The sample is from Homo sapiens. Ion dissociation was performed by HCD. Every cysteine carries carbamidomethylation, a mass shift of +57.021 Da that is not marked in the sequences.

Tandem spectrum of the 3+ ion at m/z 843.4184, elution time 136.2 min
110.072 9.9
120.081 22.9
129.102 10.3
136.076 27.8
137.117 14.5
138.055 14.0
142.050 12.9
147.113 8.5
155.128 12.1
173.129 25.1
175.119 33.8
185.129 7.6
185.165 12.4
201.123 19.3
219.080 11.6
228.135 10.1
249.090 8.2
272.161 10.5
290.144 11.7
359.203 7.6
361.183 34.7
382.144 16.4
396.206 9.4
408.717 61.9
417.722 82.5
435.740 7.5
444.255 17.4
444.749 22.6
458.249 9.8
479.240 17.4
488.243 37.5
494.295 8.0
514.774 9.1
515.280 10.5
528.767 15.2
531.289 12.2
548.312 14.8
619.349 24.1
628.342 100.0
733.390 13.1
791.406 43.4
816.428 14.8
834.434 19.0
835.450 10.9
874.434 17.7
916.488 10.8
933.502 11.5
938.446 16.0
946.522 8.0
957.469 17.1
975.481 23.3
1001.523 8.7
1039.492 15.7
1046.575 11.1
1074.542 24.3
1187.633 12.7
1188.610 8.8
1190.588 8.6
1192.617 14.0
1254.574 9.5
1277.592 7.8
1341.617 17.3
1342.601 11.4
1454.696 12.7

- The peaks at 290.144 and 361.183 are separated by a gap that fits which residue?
  The difference is 71.039, which corresponds to alanine (A), residue mass 71.037.

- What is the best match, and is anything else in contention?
  RKDLYANNVLSGGTTM(+15.99)YPGIADR (0.90)

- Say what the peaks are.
  Imm-Y 136.076, y1 175.119, y2 290.144, y3 361.183, y7++ 396.206, y5 531.289, y6 628.342, y7 791.406, y8 938.446, y9 1039.492, y12-CH4SO 1190.588, y12 1254.574, y13 1341.617, y14 1454.696

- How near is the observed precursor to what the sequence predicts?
  Compared with the calculated m/z (843.4236), the error amounts to -6.1 ppm.

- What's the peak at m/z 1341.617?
  Peak m/z 1341.617 -> y13: the last 13 residues (SGGTTMYPGIADR), charge 1+.